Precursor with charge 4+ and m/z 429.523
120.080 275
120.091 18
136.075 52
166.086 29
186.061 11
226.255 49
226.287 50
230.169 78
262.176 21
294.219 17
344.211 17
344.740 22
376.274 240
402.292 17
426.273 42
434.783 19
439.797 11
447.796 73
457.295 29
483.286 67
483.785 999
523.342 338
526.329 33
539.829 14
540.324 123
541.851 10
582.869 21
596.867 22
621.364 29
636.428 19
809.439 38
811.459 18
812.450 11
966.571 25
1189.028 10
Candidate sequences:
- [TMT6plex]-K[TMT6plex]TYDLLFK[TMT6plex] 99%
Mods: a TMT 6/10/11-plex tag on the N-terminus, a TMT 6/10/11-plex tag on K1 and a TMT 6/10/11-plex tag on K8; Monoisotopic mass: 1714.0638 Da; Share of listed intensity explained: 80%; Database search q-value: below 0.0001; Protein's organism: Homo sapiens; Observed mass: 1714.063 Da; Order taken from the database: none
Fragment matches:
* 120.080 = imm. F
* 136.075 = imm. Y
* 230.169 = whole tag
* 262.176 = y2++
* 294.219 = b1++
* 344.740 = b2++
* 376.274 = y1
* 426.273 = b3++
* 483.785 = b4++
* 523.342 = y2
* 540.324 = b5++
* 596.867 = b6++
* 636.428 = y3
* 966.571 = b4

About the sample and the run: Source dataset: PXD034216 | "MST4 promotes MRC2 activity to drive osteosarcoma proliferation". Organism: Homo sapiens. Recorded for this sample: strain: SaOS-2; material: osteosarcoma cells; tmt mix: MST4 overexpression and empty vector control, three replicates each. Proteolytic enzyme: trypsin. Acquired on Orbitrap Fusion with HCD.